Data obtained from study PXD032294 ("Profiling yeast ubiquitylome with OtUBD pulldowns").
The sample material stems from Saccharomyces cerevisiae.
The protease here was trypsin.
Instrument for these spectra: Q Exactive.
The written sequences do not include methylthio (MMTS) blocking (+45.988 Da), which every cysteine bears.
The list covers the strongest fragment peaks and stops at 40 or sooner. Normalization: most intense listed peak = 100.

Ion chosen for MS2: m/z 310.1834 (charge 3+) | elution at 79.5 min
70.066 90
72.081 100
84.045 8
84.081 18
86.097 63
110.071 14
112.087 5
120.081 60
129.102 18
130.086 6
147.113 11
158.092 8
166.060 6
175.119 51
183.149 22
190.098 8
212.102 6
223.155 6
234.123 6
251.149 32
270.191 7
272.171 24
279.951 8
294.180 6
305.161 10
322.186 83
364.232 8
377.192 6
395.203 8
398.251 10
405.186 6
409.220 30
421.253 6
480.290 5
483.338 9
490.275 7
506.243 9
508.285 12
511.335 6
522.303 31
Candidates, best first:
1. LHLSGVFR, probability 99%
Molecular formula: C43H69N13O10
Theoretical neutral mass: 927.5290 Da
Mass error: -0.7 ppm
Matched intensity: 58%
Backbone bonds with an ion: 5 of 7
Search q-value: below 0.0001
Protein: Polynucleotide 5'-hydroxyl-kinase GRC3 (GRC3, Q07845)
Protein's organism: Saccharomyces cerevisiae
Residues the ladder does not order: L1-H2, S4-G5
What each peak is:
175.119 y1
322.186 y2
421.253 y3
251.149 b2
364.232 b3
508.285 b5
158.092 y1-NH3
305.161 y2-NH3
490.275 b5-H2O
223.155 a2
480.290 a5
395.203 int HLSG
72.081 Imm-V
86.097 Imm-L/I
110.071 Imm-H
112.087 Imm-R-NH3
120.081 Imm-F